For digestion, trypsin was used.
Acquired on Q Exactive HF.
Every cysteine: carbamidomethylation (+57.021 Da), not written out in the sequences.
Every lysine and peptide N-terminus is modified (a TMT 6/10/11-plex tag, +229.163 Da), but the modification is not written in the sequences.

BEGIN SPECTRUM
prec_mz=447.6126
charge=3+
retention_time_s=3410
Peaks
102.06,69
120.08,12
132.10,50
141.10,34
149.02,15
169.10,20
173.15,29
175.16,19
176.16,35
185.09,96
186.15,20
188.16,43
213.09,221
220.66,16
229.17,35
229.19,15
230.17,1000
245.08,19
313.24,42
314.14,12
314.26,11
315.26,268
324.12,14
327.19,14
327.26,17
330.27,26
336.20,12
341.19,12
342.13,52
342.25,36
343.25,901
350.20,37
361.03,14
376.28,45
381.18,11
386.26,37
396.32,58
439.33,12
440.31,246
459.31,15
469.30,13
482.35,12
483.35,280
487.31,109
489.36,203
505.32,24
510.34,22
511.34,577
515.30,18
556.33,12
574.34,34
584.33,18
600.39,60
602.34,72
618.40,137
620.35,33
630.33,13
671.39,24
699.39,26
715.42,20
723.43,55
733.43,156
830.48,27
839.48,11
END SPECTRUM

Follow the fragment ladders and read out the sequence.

In neutral form, the 3+ precursor at m/z 447.6126 has a mass of 1339.816 Da.

y ions, from the C-terminus, starting at water plus a proton (19.018):
y1 132.10: +113.08 = L/I
y2 489.36: +357.26 = K(+229.16)
y3 618.40: +129.04 = E
y4 733.43: +115.03 = D
y5 830.48: +97.05 = P
MH+ exceeds the last y ion by 510.34, corresponding to a gap, not read here

b series, N-terminal residue first, counted from a proton (1.007):
b1 343.25: +342.24 = L/I with the terminal +229.16
b2 440.31: +97.06 = P
b3 511.34: +71.03 = A
b5 723.43: +212.09 = possibly D + P
Last b -> MH+ - H2O (whole peptide): 599.38 = a gap, not read here

The peptide in the match is LPAPDEKI, at 1339.812 Da by calculation. These steps cannot tell L from I.

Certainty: 99%
Fragment annotation: y1 = 132.10 | y2 = 489.36 | y3 = 618.40 | y4 = 733.43 | y5 = 830.48 | b1 = 343.25 | b2 = 440.31 | b3 = 511.34 | b5 = 723.43 | y3-H2O = 600.39 | y4-H2O = 715.42 | a1 = 315.26 | a3 = 483.35 | int PA-CO = 141.10 | int PA = 169.10 | int PD-CO = 185.09 | int PD = 213.09 | int DE = 245.08 | int PDE-H2O = 324.12 | int PDE = 342.13 | int PAPD = 381.18 | int EK-CO = 459.31 | int EK-H2O = 469.30 | int EK = 487.31 | int DEK-H2O = 584.33 | int DEK = 602.34 | int PDEK = 699.39 | Imm-E = 102.06 | whole tag = 230.17